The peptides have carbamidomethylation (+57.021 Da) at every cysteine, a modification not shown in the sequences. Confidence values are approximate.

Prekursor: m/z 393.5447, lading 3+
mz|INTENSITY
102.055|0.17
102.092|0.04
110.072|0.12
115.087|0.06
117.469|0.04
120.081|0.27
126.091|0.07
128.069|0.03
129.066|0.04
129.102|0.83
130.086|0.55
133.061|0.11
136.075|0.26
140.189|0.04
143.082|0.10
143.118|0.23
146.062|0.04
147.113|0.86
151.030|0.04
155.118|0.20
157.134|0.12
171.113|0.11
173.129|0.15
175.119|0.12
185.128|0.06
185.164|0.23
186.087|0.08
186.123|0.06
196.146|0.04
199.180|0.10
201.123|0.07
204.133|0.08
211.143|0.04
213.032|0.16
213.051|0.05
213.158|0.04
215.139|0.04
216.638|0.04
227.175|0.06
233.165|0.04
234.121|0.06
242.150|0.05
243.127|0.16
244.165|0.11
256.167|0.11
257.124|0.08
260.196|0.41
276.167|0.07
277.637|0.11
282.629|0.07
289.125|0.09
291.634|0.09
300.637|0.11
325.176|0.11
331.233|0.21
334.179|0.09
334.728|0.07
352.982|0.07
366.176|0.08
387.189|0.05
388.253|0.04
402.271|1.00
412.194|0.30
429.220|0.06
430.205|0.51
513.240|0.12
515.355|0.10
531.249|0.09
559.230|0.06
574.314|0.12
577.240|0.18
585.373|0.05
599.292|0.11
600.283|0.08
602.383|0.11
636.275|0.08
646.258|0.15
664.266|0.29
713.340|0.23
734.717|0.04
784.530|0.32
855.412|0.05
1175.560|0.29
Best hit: ERSGM(ox)SLAALK
Probability: 0.99
Modified residues: oxidation on M5 | Explained intensity: 54% | Backbone bonds with an ion: 7 of 10 | Neutral mass: 1177.612 Da
Fragment annotation:
102.055,a1
115.087,int. AA-CO
129.102,y1-H2O
130.086,y1-NH3
143.082,int. AA
147.113,y1
157.134,int. LA-CO
173.129,int. SL-CO
185.128,int. LA
201.123,int. SL
256.167,int. LAA
260.196,y2
289.125,b5^2
331.233,y3
402.271,y4
412.194,b4-H2O
430.205,b4
513.240,b5-CH4SO
515.355,y5
559.230,b5-H2O
577.240,b5
602.383,y6
636.275,a6
646.258,b6-H2O
664.266,b6

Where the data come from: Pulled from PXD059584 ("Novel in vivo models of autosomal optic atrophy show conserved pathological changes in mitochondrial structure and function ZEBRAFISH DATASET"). Biological source: Danio rerio. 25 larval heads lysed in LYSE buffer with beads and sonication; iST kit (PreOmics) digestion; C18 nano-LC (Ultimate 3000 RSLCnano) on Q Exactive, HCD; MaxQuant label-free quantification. Sample conditions: material: larval heads. Peptides were generated by digestion with trypsin. For these measurements the instrument was Q Exactive. Note that fragments of known charge are reported as if singly charged.